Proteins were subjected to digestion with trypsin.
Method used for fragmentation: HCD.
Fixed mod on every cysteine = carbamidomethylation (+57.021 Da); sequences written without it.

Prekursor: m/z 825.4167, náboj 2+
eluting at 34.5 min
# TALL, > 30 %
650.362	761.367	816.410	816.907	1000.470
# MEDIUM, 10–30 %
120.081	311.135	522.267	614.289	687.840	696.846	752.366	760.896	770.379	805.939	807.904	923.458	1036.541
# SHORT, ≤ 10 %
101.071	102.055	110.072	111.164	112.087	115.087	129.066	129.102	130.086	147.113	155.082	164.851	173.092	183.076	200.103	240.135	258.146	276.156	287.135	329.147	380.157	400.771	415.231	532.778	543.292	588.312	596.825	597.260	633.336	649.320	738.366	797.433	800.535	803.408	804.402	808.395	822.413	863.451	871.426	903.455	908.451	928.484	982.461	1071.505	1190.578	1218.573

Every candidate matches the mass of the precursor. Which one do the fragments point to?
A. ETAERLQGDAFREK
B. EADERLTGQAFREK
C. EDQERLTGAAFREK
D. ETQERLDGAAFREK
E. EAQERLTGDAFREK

Choose E, EAQERLTGDAFREK. Count the b and y ions that match: 10 for A, 9 for B, 9 for C, 9 for D and 15 for E.

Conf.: very strong
Interpreted peaks: 101.071 imm Q, 102.055 a1, 112.087 imm R-NH3, 120.081 imm F, 129.102 y1-H2O, 130.086 y1-NH3, 147.113 y1, 173.092 a2, 183.076 b2-H2O, 200.103 int AQ, 258.146 y2-H2O, 276.156 y2, 311.135 b3-H2O, 329.147 b3, 415.231 y3-NH3, 588.312 y10-NH3++, 596.825 y10++, 597.260 b5-NH3, 614.289 b5, 633.336 y5-NH3, 650.362 y5, 687.840 b12++, 752.366 b13++, 760.896 y13++, 804.402 y7-H2O, 816.410 prec-H2O++, 816.907 prec-NH3++, 822.413 y7, 923.458 y8, 982.461 b9-H2O, 1000.470 b9, 1036.541 y9, 1071.505 b10, 1190.578 a11, 1218.573 b11